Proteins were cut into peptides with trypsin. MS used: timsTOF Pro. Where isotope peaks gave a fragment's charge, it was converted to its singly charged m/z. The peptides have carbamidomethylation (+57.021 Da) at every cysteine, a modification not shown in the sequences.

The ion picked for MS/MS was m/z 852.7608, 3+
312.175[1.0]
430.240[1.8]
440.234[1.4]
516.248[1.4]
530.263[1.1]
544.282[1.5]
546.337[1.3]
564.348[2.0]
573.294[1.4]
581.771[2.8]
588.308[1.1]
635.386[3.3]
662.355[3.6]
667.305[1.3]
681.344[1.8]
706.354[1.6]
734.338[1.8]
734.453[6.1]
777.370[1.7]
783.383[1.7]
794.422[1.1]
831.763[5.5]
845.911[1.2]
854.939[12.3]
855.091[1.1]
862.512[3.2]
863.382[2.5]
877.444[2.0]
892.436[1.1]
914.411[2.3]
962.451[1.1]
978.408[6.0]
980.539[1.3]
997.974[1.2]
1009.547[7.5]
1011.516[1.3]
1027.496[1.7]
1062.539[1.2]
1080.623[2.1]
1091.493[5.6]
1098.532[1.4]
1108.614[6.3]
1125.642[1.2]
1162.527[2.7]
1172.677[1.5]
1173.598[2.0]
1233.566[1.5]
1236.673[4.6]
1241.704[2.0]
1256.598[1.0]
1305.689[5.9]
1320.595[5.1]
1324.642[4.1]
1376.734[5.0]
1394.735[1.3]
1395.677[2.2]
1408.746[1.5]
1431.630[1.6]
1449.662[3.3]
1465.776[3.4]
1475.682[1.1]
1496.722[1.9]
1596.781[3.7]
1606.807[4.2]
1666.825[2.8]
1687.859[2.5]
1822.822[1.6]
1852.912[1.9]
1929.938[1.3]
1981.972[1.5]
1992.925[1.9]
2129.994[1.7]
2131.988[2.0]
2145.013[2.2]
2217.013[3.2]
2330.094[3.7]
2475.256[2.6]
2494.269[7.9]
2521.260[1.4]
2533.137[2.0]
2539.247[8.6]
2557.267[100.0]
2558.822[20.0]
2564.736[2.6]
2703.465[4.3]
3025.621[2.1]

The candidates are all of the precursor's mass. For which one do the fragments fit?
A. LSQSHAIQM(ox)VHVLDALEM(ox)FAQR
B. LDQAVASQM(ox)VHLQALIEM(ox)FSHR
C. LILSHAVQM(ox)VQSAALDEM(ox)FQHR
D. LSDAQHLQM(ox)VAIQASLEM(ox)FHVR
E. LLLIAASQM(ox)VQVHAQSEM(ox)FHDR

(C)
Counting the matched b and y ions gives 0 for A, 1 for B, 25 for C, 0 for D and 2 for E.

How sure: 0.99
Ions assigned: 1009.55 is b9 | 1108.61 is b10 | 734.45 is b7 | 978.41 is y7 | 1305.69 is b12-H2O | 1091.49 is y8 | 1320.60 is y11 | 1376.73 is b13-H2O | 1236.67 is b11 | 2330.09 is y20 | 662.36 is b12^2 | 1465.78 is b14 | 635.39 is b6 | 2217.01 is y19 | 862.51 is b8 | 581.77 is y9^2 | 1162.53 is y9 | 863.38 is y6 | 914.41 is y7-CH4SO | 1080.62 is a10 | 564.35 is b5 | 1992.93 is y17 | 734.34 is y5 | 2129.99 is y18 | 1027.50 is y8-CH4SO | 777.37 is y20^3 | 1822.82 is y15 | 1431.63 is y12-NH3 | 1233.57 is y10 | 1172.68 is b11-CH4SO | 440.23 is y3 | 1098.53 is y9-CH4SO | 546.34 is b5-H2O | 1394.74 is b13 | 1256.60 is y11-CH4SO | 312.18 is y2